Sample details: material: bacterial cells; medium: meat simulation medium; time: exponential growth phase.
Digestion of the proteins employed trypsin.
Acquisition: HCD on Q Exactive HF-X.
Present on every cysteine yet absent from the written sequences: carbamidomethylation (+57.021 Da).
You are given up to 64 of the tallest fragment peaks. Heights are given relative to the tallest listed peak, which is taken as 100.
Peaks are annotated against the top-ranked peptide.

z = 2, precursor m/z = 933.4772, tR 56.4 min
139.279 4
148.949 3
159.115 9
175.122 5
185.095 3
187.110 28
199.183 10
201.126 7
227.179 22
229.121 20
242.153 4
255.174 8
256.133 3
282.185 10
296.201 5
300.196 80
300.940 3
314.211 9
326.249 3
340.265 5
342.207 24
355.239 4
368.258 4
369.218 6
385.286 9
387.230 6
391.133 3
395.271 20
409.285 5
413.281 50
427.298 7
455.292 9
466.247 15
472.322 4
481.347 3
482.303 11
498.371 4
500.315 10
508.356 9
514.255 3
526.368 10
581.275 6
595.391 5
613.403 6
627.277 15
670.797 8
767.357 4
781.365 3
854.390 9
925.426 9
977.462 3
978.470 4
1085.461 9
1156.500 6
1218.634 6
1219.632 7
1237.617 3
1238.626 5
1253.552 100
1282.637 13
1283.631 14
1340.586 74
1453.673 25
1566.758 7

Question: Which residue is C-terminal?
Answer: That is arginine (R).

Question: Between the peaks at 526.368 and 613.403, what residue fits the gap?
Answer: Gap: 87.035 | Match: serine (S) | Residue mass: 87.032

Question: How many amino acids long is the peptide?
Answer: Number of residues: 16.

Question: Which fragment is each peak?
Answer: 1253.552 y10, 300.196 b3, 1340.586 y11, 413.281 b4, 187.110 b2, 1453.673 y12, 227.179 int(IL), 395.271 b4-H2O, 466.247 y3, 627.277 y10^2, 199.183 int(IL-CO), 526.368 b5, 282.185 b3-H2O, 508.356 b5-H2O, 854.390 y6, 314.211 int(LLS), 925.426 y7, 1085.461 y8, 159.115 a2, 385.286 a4, 670.797 y11^2, 427.298 int(ILLS), 201.126 int(LS), 1566.758 y13, 369.218 int(LSPA), 1156.500 y9, 581.275 y4, 613.403 b6, 595.391 b6-H2O, 296.201 int(LLS-H2O), 175.122 y1, 340.265 int(ILL), 767.357 y5, 498.371 a5, 256.133 int(SPA), 326.249 int(VIL), 185.095 int(SP)

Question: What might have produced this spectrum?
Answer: SVILLSPACASWDQYR
Estimated probability: 0.99